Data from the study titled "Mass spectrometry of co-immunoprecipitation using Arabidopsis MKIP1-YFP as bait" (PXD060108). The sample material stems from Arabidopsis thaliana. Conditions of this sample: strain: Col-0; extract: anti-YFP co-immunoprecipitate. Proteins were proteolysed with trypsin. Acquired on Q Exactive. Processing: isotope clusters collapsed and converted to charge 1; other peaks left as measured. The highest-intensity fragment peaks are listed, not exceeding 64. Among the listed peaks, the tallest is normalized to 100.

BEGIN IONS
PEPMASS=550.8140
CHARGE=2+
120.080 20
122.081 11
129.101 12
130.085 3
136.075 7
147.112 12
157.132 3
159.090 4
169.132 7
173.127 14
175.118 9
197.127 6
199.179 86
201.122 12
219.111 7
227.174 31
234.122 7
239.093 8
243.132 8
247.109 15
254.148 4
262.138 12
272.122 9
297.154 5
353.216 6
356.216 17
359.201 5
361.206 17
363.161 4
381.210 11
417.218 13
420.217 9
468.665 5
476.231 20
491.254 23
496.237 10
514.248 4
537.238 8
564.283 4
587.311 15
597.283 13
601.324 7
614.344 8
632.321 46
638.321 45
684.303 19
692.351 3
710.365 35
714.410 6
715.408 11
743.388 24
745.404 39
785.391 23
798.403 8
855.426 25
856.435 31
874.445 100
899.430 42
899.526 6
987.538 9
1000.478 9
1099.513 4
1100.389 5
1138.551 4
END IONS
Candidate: LIELGVDVDK
Match probability: 0.99
Modified residues: none
Molecular formula: C49H85N11O17
Calculated mass: 1099.6125 Da
Cleavages seen: 8 of 9
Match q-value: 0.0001
Precursor neutral mass: 1099.613 Da
Residues the ladder does not order: G5-V6
Marked peaks: 147.112 = y1 | 262.138 = y2 | 361.206 = y3 | 476.231 = y4 | 632.321 = y6 | 745.404 = y7 | 874.445 = y8 | 987.538 = y9 | 227.174 = b2 | 356.216 = b3 | 129.101 = y1-H2O | 130.085 = y1-NH3 | 856.435 = y8-H2O | 199.179 = a2 | 243.132 = internal-IE | 272.122 = internal-GVD